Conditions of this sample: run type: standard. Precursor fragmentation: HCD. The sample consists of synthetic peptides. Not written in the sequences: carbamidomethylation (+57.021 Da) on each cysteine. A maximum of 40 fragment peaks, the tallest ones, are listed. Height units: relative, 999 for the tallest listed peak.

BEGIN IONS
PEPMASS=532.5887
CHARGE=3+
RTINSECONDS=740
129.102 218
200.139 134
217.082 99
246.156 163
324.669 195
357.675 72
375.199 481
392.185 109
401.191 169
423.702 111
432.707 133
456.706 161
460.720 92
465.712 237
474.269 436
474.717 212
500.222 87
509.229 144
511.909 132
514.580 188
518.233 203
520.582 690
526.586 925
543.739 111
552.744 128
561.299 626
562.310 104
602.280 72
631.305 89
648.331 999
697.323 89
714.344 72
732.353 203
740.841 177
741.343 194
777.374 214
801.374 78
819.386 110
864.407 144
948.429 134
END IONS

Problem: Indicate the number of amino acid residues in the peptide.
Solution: The peptide is 16 residues long.

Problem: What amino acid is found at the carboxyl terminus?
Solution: Residue: arginine (R).

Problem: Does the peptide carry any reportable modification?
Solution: No, there is none to report.

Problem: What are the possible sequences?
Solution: AKEGSTGTSESSVEAR
Confidence: 99%

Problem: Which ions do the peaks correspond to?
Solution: 648.331 -> y_6+, 526.586 -> precursor-H2O+++, 561.299 -> y_5+, 375.199 -> y_3+, 474.269 -> y_4+, 465.712 -> b_10-H2O++, 777.374 -> y_7+, 474.717 -> b_10++, 518.233 -> b_11++, 732.353 -> b_8+, 324.669 -> y_6++, 401.191 -> b_9-H2O++, 246.156 -> y_2+, 864.407 -> y_8+, 509.229 -> b_11-H2O++, 200.139 -> b_2+, 948.429 -> b_10+, 432.707 -> y_8++, 552.744 -> b_12-H2O++, 423.702 -> y_8-H2O++, 819.386 -> b_9+, 217.082 -> internal SE, 631.305 -> b_7+, 801.374 -> b_9-H2O+, 714.344 -> b_8-H2O+, 602.280 -> b_13-H2O++, 357.675 -> b_8-H2O++

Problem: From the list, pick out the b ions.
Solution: b2, b7, b8, b9, b10 and b11.

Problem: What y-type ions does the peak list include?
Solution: y2, y3, y4, y5, y6, y7 and y8.